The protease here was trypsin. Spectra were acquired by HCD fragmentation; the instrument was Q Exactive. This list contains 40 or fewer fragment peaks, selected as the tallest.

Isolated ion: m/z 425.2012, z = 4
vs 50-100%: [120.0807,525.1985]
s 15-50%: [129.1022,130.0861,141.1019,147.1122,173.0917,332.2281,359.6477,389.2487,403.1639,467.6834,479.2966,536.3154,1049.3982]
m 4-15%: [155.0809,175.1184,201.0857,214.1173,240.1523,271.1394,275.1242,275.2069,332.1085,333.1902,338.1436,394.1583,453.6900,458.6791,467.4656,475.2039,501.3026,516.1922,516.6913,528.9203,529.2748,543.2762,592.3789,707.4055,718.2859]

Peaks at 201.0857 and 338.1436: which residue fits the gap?
The spacing of 137.0579 matches histidine (H), whose residue mass is 137.0589.

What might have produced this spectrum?
AEHHQDSEDLFK(+114.04)K
ID confidence: 99%

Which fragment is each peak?
120.0807 -> imm F; 129.1022 -> y(1)-18; 130.0861 -> y(1)-17; 147.1122 -> y(1); 173.0917 -> a(2); 201.0857 -> b(2); 275.1242 -> internal-HH; 332.1085 -> internal-DSE; 338.1436 -> b(3); 359.6477 -> b(6)^2+; 389.2487 -> y(2); 394.1583 -> b(7)-18^2+; 403.1639 -> b(7)^2+; 458.6791 -> b(8)-18^2+; 467.6834 -> b(8)^2+; 475.2039 -> b(4); 516.1922 -> b(9)-18^2+; 516.6913 -> b(9)-17^2+; 525.1985 -> b(9)^2+; 536.3154 -> y(3); 718.2859 -> b(6); 1049.3982 -> b(9)